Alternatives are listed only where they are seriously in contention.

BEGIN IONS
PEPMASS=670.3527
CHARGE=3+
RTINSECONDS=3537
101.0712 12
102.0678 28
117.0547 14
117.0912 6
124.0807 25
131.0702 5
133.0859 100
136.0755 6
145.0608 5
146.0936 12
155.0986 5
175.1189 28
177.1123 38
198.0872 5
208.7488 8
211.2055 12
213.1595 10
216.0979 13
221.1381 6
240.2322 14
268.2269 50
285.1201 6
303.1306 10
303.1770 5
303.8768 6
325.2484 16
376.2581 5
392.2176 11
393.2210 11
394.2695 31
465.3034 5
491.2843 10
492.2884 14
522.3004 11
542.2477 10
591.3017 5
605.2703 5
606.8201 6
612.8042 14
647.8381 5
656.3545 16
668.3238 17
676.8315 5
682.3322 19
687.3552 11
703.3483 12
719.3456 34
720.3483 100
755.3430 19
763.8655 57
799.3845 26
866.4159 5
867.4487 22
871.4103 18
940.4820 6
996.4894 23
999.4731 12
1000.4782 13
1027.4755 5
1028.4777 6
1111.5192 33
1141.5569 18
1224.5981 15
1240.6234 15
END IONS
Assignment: [Myristoyl]-GGSASSQLDEGKC[Carbamidomethyl]AYIR
Probability: 90%
PTMs: myristoylation on the N-terminus and carbamidomethylation on C13
Theoretical neutral mass: 2008.0299 Da
Precursor mass error: +3.2 ppm
Source protein: Protein Niban 1 (NIBAN1, Q9BZQ8)
Location: 2-18
Organism: Homo sapiens
Annotation: y1 at 175.1189, y4 at 522.3004, y5 at 682.3322, y7 at 867.4487, y8 at 996.4894, y9 at 1111.5192, y10 at 1224.5981, y10^2 at 612.8042, y11^2 at 676.8315, y12^2 at 720.3483, y13^2 at 763.8655, y14^2 at 799.3845, y16^2 at 871.4103, b1 at 268.2269, b2 at 325.2484, y11-17^2 at 668.3238, b3-18 at 394.2695, b4-18 at 465.3034, a1 at 240.2322, GS internal at 145.0608, SQ-18 internal at 198.0872, SQ internal at 216.0979, SSQ-18 internal at 285.1201, SSQ internal at 303.1306, imm(Q) at 101.0712, imm(Y) at 136.0755

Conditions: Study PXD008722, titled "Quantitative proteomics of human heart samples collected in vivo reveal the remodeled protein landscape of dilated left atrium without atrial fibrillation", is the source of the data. The material is from Homo sapiens. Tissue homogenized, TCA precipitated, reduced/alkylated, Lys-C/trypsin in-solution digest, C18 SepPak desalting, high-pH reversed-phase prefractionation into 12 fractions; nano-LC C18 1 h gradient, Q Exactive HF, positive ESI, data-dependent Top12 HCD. The sample: material: right atrium biopsy; clinical group: mitral valve regurgitation; fraction: 7. The protease here was trypsin. Fragmentation mode: HCD.